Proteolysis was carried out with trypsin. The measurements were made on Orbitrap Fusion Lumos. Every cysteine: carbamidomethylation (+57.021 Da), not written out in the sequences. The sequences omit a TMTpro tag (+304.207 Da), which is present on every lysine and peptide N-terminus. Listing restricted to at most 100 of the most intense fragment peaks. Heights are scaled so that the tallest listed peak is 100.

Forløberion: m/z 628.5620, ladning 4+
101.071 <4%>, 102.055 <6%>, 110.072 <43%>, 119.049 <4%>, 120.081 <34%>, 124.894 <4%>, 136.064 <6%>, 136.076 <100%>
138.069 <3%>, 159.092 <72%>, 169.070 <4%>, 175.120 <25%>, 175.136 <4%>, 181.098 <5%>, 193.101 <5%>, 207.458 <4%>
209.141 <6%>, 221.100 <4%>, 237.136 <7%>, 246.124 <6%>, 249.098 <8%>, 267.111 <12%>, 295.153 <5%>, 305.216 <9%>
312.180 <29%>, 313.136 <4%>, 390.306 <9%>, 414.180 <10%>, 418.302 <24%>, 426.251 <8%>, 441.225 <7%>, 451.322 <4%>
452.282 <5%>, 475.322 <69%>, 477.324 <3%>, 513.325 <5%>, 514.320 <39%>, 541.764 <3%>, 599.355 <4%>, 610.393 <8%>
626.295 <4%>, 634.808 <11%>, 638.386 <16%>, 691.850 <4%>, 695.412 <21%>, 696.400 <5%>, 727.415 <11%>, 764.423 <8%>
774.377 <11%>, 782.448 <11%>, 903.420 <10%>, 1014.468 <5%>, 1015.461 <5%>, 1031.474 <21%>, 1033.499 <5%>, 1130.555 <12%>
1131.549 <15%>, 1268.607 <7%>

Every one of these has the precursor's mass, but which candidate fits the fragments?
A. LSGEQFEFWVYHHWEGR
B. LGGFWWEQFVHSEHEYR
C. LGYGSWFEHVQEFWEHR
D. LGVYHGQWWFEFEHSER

The answer is C. Compare the matched b and y ions: 3 for A, 3 for B, 12 for C and 3 for D.

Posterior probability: 99%
Annotation: 101.071 immonium Q; 102.055 immonium E; 110.072 immonium H; 120.081 immonium F; 136.076 immonium Y; 159.092 immonium W; 175.120 y1; 209.141 internal HV-CO; 237.136 internal HV; 249.098 internal EH-H2O; 267.111 internal EH; 295.153 y2-NH3; 305.216 cleaved tag; 312.180 y2; 390.306 a1; 414.180 internal FEH; 418.302 b1; 441.225 y3; 475.322 b2; 610.393 a3; 638.386 b3; 695.412 b4; 764.423 b5-H2O; 774.377 y5; 782.448 b5; 903.420 y6; 1014.468 y7-NH3; 1031.474 y7; 1130.555 y8; 1131.549 y8 13C